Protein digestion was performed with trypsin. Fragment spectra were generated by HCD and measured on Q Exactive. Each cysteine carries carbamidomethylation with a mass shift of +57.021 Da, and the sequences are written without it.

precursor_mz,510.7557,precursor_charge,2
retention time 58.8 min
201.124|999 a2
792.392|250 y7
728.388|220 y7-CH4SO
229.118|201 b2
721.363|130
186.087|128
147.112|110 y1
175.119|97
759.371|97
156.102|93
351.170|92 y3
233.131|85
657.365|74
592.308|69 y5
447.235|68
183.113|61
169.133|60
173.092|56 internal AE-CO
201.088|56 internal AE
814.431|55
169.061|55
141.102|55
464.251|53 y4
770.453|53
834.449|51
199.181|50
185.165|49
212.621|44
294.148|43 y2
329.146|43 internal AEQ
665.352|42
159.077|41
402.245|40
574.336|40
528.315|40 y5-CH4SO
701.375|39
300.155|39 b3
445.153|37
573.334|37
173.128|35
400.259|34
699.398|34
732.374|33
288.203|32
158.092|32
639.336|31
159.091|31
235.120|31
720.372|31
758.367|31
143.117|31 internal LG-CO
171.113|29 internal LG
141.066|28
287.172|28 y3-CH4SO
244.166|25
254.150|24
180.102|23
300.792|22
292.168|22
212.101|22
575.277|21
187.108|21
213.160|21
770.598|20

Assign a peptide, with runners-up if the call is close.
DIAEQLGM(ox)K (confidence 0.99)

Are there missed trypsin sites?
There are none.